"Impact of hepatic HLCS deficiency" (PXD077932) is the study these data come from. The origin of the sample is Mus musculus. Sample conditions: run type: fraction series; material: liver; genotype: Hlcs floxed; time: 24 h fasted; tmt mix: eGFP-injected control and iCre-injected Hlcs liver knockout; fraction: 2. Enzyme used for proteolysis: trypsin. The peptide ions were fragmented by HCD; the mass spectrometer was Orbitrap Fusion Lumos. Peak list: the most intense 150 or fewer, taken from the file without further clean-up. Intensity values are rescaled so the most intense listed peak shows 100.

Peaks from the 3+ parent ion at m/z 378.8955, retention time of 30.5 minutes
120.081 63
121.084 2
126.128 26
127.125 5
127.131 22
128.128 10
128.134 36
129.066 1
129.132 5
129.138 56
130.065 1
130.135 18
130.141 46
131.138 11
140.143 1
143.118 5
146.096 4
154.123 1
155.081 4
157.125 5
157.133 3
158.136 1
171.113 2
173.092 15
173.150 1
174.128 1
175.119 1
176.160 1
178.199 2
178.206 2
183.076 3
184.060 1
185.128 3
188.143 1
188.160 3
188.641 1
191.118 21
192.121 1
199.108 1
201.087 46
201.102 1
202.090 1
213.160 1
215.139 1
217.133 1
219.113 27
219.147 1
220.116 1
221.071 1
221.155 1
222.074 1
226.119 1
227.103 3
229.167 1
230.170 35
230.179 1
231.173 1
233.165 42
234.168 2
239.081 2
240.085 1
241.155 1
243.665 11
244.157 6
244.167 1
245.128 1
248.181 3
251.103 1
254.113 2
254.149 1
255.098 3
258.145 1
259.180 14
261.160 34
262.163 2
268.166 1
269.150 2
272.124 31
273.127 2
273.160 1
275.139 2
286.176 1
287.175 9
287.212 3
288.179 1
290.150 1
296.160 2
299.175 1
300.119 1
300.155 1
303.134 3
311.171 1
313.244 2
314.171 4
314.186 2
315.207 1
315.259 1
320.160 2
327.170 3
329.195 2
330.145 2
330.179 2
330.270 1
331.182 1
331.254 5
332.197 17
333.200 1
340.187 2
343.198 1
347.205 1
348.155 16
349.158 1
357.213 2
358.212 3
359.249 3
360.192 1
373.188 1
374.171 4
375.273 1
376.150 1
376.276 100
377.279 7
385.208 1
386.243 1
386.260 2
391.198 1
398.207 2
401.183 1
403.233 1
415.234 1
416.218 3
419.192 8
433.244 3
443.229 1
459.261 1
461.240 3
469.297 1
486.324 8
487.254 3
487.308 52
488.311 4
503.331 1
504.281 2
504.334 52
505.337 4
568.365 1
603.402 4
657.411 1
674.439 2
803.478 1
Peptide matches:
  LFAEAVQK[TMT6plex] (confidence 99%)
Modified residues: a TMT 6/10/11-plex tag on K8; Elemental formula: C50[13C]4H88N11[15N]O14; Mass error: -0.1 ppm; Organism: Mus musculus
Fragment matches: 376.28 is y1; 120.08 is imm F; 129.14 is reporter; 487.31 is y2-NH3; 504.33 is y2; 130.14 is reporter; 201.09 is int. AE; 233.17 is a2; 128.13 is reporter; 230.17 is intact tag; 261.16 is b2; 272.12 is int. AEA; 219.11 is int. FA; 126.13 is reporter; 127.13 is reporter; 191.12 is int. FA-CO; 130.14 is reporter; 332.20 is b3; 348.16 is int. FAE; 173.09 is int. AE-CO; 131.14 is reporter; 128.13 is reporter; 419.19 is int. FAEA; 486.32 is y2-H2O; 377.28 is y1 iso1; 244.16 is y2-NH3++; 127.13 is reporter; 143.12 is int. AV-CO; 129.13 is reporter; 603.40 is y3; 488.31 is y2-NH3 iso1; 505.34 is y2 iso1; 433.24 is a4; 183.08 is int. AE-H2O; 461.24 is b4; 359.25 is y1-NH3; 674.44 is y4; 234.17 is a2 iso1; 262.16 is b2 iso1; 171.11 is int. AV; 254.11 is int. AEA-H2O; 330.15 is int. FAE-H2O; 314.19 is b3-H2O; 121.08 is imm F iso1; 273.13 is int. AEA iso1; 220.12 is int. FA iso1; 231.17 is intact tag iso1; 333.20 is b3 iso1; 202.09 is int. AE iso1; 300.16 is int. EAV; 349.16 is int. FAE iso1; 192.12 is int. FA-CO iso1; 443.23 is b4-H2O; 657.41 is y4-NH3; 803.48 is y5; 188.64 is y1++